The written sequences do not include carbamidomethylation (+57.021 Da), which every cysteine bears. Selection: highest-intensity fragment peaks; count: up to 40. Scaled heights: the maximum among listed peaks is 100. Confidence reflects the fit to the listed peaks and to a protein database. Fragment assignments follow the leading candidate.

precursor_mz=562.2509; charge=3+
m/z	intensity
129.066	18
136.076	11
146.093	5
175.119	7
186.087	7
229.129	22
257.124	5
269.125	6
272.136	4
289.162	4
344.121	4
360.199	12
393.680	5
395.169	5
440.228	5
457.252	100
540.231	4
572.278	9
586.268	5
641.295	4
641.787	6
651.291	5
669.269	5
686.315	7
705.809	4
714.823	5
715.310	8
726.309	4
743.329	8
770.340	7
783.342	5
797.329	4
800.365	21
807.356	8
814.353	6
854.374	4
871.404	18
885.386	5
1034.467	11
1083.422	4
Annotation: {"y1": 175.12, "y2": 289.16, "y3": 360.20, "y4": 457.25, "y4^2+": 229.13, "y5": 572.28, "y6": 686.32, "y8": 800.37, "y9": 871.40, "y10": 1034.47, "y11^2+": 586.27, "y13^2+": 714.82, "y15^2+": 807.36, "b2": 129.07, "b3": 257.12, "b6": 651.29, "b7": 814.35, "b8": 885.39, "y2-NH3": 272.14, "y4-NH3": 440.23, "y8-NH3": 783.34, "y9-NH3": 854.37, "y12-H2O^2+": 641.30, "y12-NH3^2+": 641.79, "y13-H2O^2+": 705.81, "y14-NH3^2+": 770.34, "b7-NH3": 797.33, "int(GQ)": 186.09, "int(GGND)": 344.12, "int(EQH)": 395.17, "immonium Y": 136.08}
Candidate peptides:
- AGQEQHYAGGNDPANR | 0.99
Modifications: none
Molecular formula: C68H101N25O26
Error: -2.4 ppm
Cleavages seen: 13 of 15
Neutral mass: 1683.731 Da
Order taken from the database: E4-Q5

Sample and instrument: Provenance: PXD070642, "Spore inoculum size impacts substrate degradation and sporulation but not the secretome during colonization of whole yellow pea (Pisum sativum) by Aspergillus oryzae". Organisms in this study: Lathyrus oleraceus and Aspergillus oryzae RIB40. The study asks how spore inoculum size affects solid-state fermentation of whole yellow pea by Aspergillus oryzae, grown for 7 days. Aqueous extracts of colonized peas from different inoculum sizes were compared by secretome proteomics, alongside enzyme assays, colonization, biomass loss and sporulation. Sample conditions: material: aqueous extract of colonized pea; time: 7 days; medium: whole yellow pea (solid-state fermentation). Digestion was done with trypsin. MS instrument: Orbitrap Exploris 480.